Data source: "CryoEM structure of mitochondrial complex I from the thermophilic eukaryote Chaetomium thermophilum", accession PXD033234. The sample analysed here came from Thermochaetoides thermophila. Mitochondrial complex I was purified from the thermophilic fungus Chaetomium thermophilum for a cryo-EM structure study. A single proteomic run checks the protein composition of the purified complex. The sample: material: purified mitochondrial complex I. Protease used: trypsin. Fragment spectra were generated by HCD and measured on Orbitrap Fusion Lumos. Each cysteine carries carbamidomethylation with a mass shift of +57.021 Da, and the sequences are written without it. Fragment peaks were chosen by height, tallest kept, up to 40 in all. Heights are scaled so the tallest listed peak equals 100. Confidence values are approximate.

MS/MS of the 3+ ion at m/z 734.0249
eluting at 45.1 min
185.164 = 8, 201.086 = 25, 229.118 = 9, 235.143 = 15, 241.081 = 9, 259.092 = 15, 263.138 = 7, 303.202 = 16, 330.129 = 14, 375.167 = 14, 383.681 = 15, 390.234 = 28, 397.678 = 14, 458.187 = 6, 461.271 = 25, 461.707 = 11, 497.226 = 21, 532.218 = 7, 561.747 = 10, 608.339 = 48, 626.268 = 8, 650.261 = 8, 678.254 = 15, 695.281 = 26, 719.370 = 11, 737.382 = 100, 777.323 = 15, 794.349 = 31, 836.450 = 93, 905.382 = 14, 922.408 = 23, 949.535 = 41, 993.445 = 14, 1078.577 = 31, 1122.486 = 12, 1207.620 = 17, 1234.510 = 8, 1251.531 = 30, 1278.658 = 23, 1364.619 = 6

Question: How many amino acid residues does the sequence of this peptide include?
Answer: 20 amino acid residues.

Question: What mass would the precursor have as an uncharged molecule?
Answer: The expression (m/z − 1.00728) × 3 evaluates to 2199.053 Da.

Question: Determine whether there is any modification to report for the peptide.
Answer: Yes, namely oxidation on M4.

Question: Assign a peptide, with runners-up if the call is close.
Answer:
* VYGM[+15.9949]NNVQAEELVEFASGVK - 0.99

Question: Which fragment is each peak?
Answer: 201.086 [AE internal], 229.118 [VE internal], 235.143 [a2], 241.081 [EE-H2O internal], 259.092 [EE internal], 263.138 [b2], 303.202 [y3], 330.129 [AEE internal], 390.234 [y4], 458.187 [QAEE internal], 461.271 [y5], 608.339 [y6], 678.254 [b6-NH3], 695.281 [b6], 719.370 [y7-H2O], 737.382 [y7], 777.323 [b7-NH3], 794.349 [b7], 836.450 [y8], 905.382 [b8-NH3], 922.408 [b8], 949.535 [y9], 993.445 [b9], 1078.577 [y10], 1122.486 [b10], 1207.620 [y11], 1234.510 [b11-NH3], 1251.531 [b11], 1278.658 [y12], 1364.619 [b12]

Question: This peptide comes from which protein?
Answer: ATP synthase subunit alpha (CTHT_0073120, G0SHR7, Chaetomium thermophilum), residues 82 to 101.

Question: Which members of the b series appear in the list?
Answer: b2, b6, b7, b8, b9, b10, b11 and b12.

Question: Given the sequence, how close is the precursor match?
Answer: Calculated m/z 734.0245 implies an error of +0.5 ppm.

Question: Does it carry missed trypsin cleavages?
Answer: It has none.